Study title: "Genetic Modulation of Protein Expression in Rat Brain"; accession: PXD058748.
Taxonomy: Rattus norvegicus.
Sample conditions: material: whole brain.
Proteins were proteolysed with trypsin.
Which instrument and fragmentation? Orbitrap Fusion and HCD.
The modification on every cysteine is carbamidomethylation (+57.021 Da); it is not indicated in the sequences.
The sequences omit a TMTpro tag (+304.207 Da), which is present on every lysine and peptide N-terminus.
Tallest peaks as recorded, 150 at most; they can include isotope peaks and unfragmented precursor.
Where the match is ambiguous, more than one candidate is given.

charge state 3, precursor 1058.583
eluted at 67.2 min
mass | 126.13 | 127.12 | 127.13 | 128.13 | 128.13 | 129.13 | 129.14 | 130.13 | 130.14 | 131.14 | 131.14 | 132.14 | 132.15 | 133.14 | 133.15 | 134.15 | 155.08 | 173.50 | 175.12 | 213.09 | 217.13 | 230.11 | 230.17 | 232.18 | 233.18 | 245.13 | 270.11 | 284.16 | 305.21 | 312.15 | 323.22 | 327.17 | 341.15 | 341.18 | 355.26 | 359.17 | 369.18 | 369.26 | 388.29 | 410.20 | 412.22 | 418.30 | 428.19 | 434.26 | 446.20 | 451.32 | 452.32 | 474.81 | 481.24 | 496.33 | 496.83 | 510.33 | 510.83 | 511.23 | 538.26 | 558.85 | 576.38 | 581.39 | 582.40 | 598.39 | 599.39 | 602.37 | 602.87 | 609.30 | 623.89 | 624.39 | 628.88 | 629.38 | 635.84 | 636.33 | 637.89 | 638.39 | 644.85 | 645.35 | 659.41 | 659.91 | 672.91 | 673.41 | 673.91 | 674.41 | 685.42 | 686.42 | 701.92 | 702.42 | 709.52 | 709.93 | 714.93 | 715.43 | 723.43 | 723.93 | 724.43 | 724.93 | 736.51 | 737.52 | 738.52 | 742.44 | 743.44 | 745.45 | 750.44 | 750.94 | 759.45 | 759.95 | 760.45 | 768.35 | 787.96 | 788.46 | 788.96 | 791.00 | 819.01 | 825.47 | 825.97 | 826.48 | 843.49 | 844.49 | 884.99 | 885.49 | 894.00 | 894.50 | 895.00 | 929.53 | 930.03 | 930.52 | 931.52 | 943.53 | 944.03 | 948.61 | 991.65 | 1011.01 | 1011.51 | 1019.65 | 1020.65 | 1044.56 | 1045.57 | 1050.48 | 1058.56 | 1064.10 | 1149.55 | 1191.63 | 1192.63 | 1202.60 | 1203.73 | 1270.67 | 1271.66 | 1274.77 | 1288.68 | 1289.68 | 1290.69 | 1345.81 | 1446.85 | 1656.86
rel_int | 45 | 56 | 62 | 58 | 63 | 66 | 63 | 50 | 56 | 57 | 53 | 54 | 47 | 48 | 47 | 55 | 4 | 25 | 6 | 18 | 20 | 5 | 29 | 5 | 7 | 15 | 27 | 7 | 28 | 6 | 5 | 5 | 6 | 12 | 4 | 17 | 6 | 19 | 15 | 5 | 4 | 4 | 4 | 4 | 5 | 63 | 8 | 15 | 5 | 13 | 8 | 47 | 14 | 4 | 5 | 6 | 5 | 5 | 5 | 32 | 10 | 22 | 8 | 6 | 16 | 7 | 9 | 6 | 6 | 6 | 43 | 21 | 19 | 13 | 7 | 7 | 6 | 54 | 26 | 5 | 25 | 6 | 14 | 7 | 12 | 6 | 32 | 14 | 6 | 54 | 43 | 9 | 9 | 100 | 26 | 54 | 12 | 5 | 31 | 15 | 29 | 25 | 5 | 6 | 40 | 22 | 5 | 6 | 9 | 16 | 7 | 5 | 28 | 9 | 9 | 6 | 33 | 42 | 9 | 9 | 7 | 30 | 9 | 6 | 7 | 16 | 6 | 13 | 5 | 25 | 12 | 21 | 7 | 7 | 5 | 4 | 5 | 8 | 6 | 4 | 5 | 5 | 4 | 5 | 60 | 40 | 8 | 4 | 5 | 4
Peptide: KPNAPSAATAGPDVPFNSTGSFK (high, 99%)
Calculated monoisotopic mass: 3172.7338 Da | Matched intensity: 87% | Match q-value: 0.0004 | Protein match: Stonin-2 (Ston2, D4AB66) | Protein's organism: Rattus norvegicus | Precursor neutral mass: 3172.727 Da | Residues the ladder does not order: P2-N3, P12-D13
Peak identities: 451.32 (y1) | 598.39 (y2) | 685.42 (y3) | 742.44 (y4) | 843.49 (y5) | 930.52 (y6) | 1044.56 (y7) | 1191.63 (y8) | 1288.68 (y9) | 644.85 (y9²⁺) | 1656.86 (y13) | 737.52 (b1) | 369.26 (b1²⁺) | 948.61 (b3) | 474.81 (b3²⁺) | 1019.65 (b4) | 510.33 (b4²⁺) | 558.85 (b5²⁺) | 1203.73 (b6) | 602.37 (b6²⁺) | 1274.77 (b7) | 637.89 (b7²⁺) | 1345.81 (b8) | 673.41 (b8²⁺) | 1446.85 (b9) | 723.93 (b9²⁺) | 759.45 (b10²⁺) | 787.96 (b11²⁺) | 894.00 (b13²⁺) | 943.53 (b14²⁺) | 724.43 (y4-H2O) | 825.47 (y5-H2O) | 1270.67 (y9-H2O) | 1271.66 (y9-NH3) | 635.84 (y9-H2O²⁺) | 636.33 (y9-NH3²⁺) | 628.88 (b7-H2O²⁺) | 714.93 (b9-H2O²⁺) | 750.44 (b10-H2O²⁺) | 884.99 (b13-H2O²⁺) | 709.52 (a1) | 991.65 (a4) | 155.08 (internal GP) | 213.09 (internal PD) | 217.13 (internal PF-CO) | 230.11 (internal SAA) | 245.13 (internal PF) | 270.11 (internal GPD) | 312.15 (internal PDV) | 327.17 (internal APSA) | 341.15 (internal AGPD) | 359.17 (internal PFN) | 369.18 (internal GPDV) | 446.20 (internal PFNS) | 538.26 (internal PNAPSA) | 305.21 (tag ion) | 126.13 (reporter ion) | 127.12 (reporter ion) | 127.13 (reporter ion) | 128.13 (reporter ion) | 128.13 (reporter ion) | 129.13 (reporter ion) | 129.14 (reporter ion) | 130.13 (reporter ion) | 130.14 (reporter ion) | 131.14 (reporter ion) | 131.14 (reporter ion) | 132.14 (reporter ion) | 132.15 (reporter ion) | 133.14 (reporter ion) | 133.15 (reporter ion) | 134.15 (reporter ion) | 452.32 (y1 iso1) | 510.83 (b4²⁺ iso1) | 599.39 (y2 iso1) | 602.87 (b6²⁺ iso1) | 629.38 (b7-H2O²⁺ iso1) | 638.39 (b7²⁺ iso1) | 645.35 (y9²⁺ iso1) | 673.91 (b8²⁺ iso1) | 674.41 (b8²⁺ iso2) | 686.42 (y3 iso1) | 715.43 (b9-H2O²⁺ iso1) | 738.52 (b1 iso1) | 743.44 (y4 iso1) | 750.94 (b10-H2O²⁺ iso1) | 759.95 (b10²⁺ iso1) | 760.45 (b10²⁺ iso2) | 788.46 (b11²⁺ iso1) | 788.96 (b11²⁺ iso2) | 826.48 (y5-H2O iso1) | 844.49 (y5 iso1) | 885.49 (b13-H2O²⁺ iso1) | 894.50 (b13²⁺ iso1) | 895.00 (b13²⁺ iso2) | 931.52 (y6 iso1) | 944.03 (b14²⁺ iso1) | 1020.65 (b4 iso1) | 1045.57 (y7 iso1) | 1192.63 (y8 iso1) | 1289.68 (y9 iso1) | 1290.69 (y9 iso2)